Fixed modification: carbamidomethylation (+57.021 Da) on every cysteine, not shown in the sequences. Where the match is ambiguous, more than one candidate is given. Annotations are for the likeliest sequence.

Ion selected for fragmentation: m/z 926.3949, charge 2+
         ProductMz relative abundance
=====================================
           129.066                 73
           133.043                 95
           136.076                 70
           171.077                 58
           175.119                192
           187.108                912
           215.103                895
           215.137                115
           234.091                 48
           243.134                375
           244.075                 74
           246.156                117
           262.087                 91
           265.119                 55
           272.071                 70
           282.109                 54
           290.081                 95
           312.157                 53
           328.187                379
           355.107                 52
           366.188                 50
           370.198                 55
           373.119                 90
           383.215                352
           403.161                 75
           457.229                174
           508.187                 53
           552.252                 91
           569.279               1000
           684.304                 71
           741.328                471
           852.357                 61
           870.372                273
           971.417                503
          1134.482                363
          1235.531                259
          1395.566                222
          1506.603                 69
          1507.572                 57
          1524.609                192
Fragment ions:
569.279,y5
187.108,a2
215.103,b2
971.417,y9
741.328,y7
328.187,b3
243.134,int(IE)
1134.482,y10
383.215,y3
870.372,y8
1235.531,y11
1395.566,y12
175.119,y1
1524.609,y13
457.229,b4
246.156,y2
215.137,int(IE-CO)
290.081,int(EC)
133.043,Imm-C(cam)
262.087,int(CT)
552.252,y5-NH3
244.075,int(CT-H2O)
684.304,y6
136.076,Imm-Y
272.071,int(EC-H2O)
1506.603,y13-H2O
852.357,y8-H2O
1507.572,y13-NH3
265.119,int(TY)
366.188,y3-NH3
234.091,int(CT-CO)
ID: DVIECTYTEGDGEHAR (99%)
Calculated mass: 1850.7741 Da; Mass error: +0.6 ppm; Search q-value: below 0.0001; Order taken from the database: D1-V2, G12-E13

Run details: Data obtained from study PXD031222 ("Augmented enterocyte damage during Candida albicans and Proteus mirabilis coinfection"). Organisms in this study: Candida albicans and Proteus mirabilis HI4320. Recorded for this sample: strain: HI4320; medium: KBM cell culture medium; treatment: none (unconditioned medium); time: 5 h. Proteins were subjected to digestion with trypsin. Instrument used: Q Exactive HF.